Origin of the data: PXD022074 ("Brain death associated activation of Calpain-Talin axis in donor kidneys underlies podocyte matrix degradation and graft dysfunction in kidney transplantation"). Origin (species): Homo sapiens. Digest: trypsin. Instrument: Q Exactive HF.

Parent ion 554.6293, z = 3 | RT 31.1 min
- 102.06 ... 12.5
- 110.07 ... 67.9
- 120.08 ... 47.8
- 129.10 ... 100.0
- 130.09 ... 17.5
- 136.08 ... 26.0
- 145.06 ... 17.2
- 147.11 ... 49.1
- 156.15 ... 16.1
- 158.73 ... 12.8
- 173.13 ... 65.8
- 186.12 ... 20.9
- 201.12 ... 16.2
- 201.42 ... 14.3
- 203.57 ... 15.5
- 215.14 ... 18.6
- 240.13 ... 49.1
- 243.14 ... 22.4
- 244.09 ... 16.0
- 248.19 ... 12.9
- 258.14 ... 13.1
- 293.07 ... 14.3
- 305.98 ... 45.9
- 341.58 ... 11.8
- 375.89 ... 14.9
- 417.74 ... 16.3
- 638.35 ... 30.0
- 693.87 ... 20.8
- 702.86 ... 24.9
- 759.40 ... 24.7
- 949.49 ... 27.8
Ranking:
- GSLENVLDSKDKTQK [90%]
Explained intensity: 47%
Cleavages seen: 6 of 14
Protein: Ubiquitin carboxyl-terminal hydrolase 8 (USP8, P40818)
Protein positions: 152-166
Organism: Homo sapiens
Neutral mass: 1660.866 Da
Residues whose order the peaks leave open: G1-S2, N5-L7, S9-Q14
Interpreted peaks:
imm E	102.06
y1-H2O	129.10
y1-NH3	130.09
b2	145.06
y1	147.11
b3-H2O	240.13
b3	258.14
y7(2+)	417.74
y11(2+)	638.35
y12-H2O(2+)	693.87
y12(2+)	702.86
y13(2+)	759.40
y8	949.49